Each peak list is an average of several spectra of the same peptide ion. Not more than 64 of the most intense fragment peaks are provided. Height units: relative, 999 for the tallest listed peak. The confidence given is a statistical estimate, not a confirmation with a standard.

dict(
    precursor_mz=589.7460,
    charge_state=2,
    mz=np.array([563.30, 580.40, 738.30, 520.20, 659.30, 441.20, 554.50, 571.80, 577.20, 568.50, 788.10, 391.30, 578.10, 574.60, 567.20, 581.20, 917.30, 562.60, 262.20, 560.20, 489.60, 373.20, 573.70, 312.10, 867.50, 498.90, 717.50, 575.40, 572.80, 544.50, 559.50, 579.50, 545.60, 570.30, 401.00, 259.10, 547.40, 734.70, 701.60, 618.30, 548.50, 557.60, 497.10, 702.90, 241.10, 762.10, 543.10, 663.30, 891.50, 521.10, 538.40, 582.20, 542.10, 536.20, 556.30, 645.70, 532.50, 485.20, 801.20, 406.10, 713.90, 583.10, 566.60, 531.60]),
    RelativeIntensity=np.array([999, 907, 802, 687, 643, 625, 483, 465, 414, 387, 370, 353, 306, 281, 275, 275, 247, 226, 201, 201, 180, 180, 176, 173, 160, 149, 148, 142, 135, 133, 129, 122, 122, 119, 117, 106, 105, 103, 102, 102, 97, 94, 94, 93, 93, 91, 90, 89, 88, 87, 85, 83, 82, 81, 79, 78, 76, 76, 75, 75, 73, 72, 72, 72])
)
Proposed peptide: E(pyro)AEEFAEEDK 99%
PTMs: cyclisation to pyroglutamate on E1
Molecular formula: C50H71N11O22
Calculated monoisotopic mass: 1177.4775 Da
Explained intensity: 39%
Cleavages seen: 6 of 9
Source protein: Endoplasmic reticulum chaperone BiP (bip1, P36604)
Residues the ladder does not order: E1-A2, F5-A6, D9-K10
Matched peaks: 580.40: parent-H2O++ | 738.30: y6+ | 520.20: y4+ | 659.30: b6+ | 441.20: b4+ | 391.30: y3+ | 917.30: b8+ | 262.20: y2+ | 373.20: y3-H2O+ | 312.10: b3+ | 867.50: y7+ | 498.90: y8++ | 570.30: b5-H2O+ | 521.10: y4+ M+1

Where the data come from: The specimen is from Schizosaccharomyces pombe. The peptide ions were fragmented by CID. MS2 resolution: low (0.5 m/z tolerance).